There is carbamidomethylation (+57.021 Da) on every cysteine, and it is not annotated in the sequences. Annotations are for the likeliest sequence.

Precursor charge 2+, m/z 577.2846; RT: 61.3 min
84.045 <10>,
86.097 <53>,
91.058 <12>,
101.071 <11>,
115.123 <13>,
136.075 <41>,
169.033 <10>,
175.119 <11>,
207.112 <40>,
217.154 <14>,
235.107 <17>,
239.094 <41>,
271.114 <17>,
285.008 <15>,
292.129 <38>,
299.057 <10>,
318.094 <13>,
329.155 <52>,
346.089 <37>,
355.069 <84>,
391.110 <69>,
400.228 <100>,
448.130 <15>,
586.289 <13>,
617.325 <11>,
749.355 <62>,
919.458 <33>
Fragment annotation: Imm-L/I 86.097; Imm-Y 136.075; y1 175.119; a2 207.112; b2 235.107; b3 292.129; y4 400.228; y6 586.289; y7 749.355; y9 919.458
Plausible peptides:
1) AYGIYADPAGR (confident, 99%)
Modifications: none
Elemental formula: C52H76N14O16
Cleavages seen: 6 of 10
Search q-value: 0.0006
Neutral mass: 1152.555 Da
Stretches of unproven order: A1-Y2, A6-D7, P8-G10

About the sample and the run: Species sampled: Chlamydomonas reinhardtii. Recorded for this sample: material: soluble secretome of mating gametes; extract: SDS-PAGE gel slice, tryptic digest. The protease used was trypsin. Acquisition was done on Orbitrap Fusion.